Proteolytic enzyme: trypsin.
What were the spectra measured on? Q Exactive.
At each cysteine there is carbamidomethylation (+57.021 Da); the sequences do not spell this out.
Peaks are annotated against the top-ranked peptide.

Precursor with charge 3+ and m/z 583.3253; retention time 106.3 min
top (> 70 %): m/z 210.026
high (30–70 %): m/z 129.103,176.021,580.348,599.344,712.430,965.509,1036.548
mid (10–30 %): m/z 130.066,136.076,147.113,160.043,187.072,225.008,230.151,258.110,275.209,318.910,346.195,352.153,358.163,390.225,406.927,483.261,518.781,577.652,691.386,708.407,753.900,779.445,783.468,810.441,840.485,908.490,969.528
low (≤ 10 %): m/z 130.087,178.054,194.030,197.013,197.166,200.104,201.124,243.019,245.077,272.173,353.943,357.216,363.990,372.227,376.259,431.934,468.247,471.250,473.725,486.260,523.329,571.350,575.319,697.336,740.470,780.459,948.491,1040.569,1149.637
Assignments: 147.113 y(1)+, 275.209 y(2)+, 376.259 y(3)+, 523.329 y(4)+, 580.348 y(5)+, 708.407 y(6)+, 779.445 y(7)+, 390.225 y(7)++, 908.490 y(8)+, 965.509 y(9)+, 483.261 y(9)++, 1036.548 y(10)+, 518.781 y(10)++, 1149.637 y(11)+, 575.319 y(11)++, 753.900 y(14)++, 810.441 y(15)++, 357.216 b(3)+, 486.260 b(4)+, 599.344 b(5)+, 712.430 b(6)+, 783.468 b(7)+, 840.485 b(8)+, 969.528 b(9)+, 1040.569 b(10)+, 129.103 y(1)-H2O+, 130.087 y(1)-NH3+, 691.386 y(6)-NH3+, 346.195 y(6)-NH3++, 948.491 y(9)-NH3+, 468.247 b(4)-H2O+, 571.350 a(5)+, 577.652 p-NH3+++, 187.072 internal GE, 200.104 internal AQ, 230.151 internal TK, 245.077 internal DE, 258.110 internal AGE, 358.163 internal LDE, 471.250 internal LDEL
Suggested sequence: KLDELLAGEAQGFTKK, near certain
PTMs: none | Chemical formula: C78H130N20O25 | Monoisotopic mass: 1746.9516 Da | Precursor mass error: +1.4 ppm | Bond coverage: 15 of 15 | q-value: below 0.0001